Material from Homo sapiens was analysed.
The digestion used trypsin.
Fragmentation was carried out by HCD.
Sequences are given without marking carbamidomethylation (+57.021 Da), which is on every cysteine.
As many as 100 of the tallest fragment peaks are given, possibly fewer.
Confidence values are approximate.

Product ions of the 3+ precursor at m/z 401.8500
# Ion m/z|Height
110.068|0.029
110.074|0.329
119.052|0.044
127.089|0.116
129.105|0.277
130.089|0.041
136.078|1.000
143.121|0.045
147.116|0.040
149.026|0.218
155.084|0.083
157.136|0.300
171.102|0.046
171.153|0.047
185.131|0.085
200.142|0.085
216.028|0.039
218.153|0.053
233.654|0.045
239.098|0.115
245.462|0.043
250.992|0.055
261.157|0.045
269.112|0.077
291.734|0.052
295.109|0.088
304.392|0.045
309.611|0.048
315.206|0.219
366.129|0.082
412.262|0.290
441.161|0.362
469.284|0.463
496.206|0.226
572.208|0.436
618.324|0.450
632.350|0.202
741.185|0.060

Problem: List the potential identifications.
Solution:
* HMDGMYGPPAK	99%

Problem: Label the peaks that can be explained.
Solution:
- 110.074: imm. H
- 127.089: internal GP-CO
- 129.105: y1-H2O
- 130.089: y1-NH3
- 136.078: imm. Y
- 147.116: y1
- 155.084: internal GP
- 200.142: y2-H2O
- 218.153: y2
- 269.112: b2
- 315.206: y3
- 366.129: b3-H2O
- 412.262: y4
- 441.161: b4
- 469.284: y5
- 572.208: b5
- 632.350: y6

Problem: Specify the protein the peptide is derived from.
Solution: AT-rich interactive domain-containing protein 1B (ARID1B, Q8NFD5), residues 1445 to 1455.

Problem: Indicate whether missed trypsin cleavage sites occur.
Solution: Count: 0.

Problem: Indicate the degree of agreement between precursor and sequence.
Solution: Computed m/z 401.8477, giving +5.7 ppm error.

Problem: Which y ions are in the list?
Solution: y1, y2, y3, y4, y5 and y6.